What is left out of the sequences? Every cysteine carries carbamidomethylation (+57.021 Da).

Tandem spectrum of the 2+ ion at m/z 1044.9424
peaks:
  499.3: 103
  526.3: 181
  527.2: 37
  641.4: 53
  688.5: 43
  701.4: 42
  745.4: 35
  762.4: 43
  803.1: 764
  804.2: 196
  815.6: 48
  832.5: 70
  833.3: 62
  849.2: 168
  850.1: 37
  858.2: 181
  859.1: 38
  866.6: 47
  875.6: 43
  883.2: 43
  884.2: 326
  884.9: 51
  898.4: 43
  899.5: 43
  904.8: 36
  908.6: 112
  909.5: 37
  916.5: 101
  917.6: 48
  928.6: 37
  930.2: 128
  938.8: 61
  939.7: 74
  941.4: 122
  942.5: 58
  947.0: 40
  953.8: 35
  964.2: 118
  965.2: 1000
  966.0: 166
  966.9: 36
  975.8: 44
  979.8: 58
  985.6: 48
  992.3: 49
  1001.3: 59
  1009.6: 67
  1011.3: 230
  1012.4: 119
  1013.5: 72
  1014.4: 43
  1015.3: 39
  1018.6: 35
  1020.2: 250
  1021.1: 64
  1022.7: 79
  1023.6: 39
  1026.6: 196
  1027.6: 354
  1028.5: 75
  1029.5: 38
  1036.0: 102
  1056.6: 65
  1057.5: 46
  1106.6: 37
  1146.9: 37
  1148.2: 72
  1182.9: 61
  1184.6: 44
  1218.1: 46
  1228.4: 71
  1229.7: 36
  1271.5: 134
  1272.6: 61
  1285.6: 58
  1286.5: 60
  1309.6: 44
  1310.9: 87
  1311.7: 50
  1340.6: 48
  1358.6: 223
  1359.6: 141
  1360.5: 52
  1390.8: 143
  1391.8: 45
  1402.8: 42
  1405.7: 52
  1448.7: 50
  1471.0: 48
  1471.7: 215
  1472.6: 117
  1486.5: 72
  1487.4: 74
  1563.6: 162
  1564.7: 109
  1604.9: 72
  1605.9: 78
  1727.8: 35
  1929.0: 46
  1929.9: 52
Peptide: LCSEQLSSQDHYDYGMR (high, 99%)
Mods: only the fixed ones | Explained intensity: 22%
What each peak is:
y4+ 526.3
y4+ isotope 527.2
y5+ 641.4
y15++ 908.6
y7+ 941.4
y7+ isotope 942.5
parent-H2O++ 1036.0
y8+ 1056.6
y8+ isotope 1057.5
y9+ 1184.6
y10+ 1271.5
y10+ isotope 1272.6
b11+ 1285.6
y11-H2O+ 1340.6
y11+ 1358.6
y11+ isotope 1359.6
b12+ 1448.7
y12+ 1471.7
y12+ isotope 1472.6
b13+ 1563.6
b13+ isotope 1564.7

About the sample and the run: Sample origin: Chlamydomonas reinhardtii. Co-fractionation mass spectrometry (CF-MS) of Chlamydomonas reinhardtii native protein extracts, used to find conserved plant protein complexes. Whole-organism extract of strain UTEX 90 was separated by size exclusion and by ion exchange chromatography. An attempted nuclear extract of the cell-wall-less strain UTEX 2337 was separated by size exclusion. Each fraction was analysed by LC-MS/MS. The sample: run type: fraction series; material: whole cells; fraction: 50. Protease: trypsin. The spectra were recorded with CID fragmentation. MS2 resolution: low (0.5 m/z tolerance).